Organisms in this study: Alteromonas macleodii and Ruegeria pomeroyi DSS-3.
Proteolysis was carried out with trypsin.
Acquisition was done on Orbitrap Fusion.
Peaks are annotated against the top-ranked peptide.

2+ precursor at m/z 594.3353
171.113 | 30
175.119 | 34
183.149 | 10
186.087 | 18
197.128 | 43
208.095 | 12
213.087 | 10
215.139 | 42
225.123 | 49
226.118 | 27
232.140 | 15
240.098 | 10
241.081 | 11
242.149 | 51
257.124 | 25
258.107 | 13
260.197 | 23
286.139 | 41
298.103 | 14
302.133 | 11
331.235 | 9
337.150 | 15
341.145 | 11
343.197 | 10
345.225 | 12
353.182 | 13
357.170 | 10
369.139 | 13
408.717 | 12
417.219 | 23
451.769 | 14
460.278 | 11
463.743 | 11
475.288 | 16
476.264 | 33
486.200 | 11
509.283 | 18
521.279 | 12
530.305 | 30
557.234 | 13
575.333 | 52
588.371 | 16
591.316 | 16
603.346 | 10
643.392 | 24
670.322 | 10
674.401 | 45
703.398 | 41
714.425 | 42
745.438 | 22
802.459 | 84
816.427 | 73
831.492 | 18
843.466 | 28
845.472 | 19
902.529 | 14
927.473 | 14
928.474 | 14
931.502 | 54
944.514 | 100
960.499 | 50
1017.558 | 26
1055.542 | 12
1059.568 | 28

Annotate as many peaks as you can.
y(2) 260.197, y(4) 475.288, y(5) 588.371, y(6) 703.398, y(7) 831.492, y(8) 902.529, y(8)++ 451.769, y(9) 1017.558, y(9)++ 509.283, b(2) 171.113, b(3) 286.139, b(9) 928.474, b(10)++ 521.279, y(6)-H2O++ 343.197

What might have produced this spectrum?
- GIDAKDLSQLK (99%)
Likely also present: AGQEGAVVMLGR (2+, m/z 594.31): y(1) 175.119, y(2) 232.140, b(3) 257.124, y(3) 345.225, y(4) 476.264, y(5) 575.333, y(6) 674.401, y(7) 745.438, y(8) 802.459, y(9) 931.502, y(10) 1059.568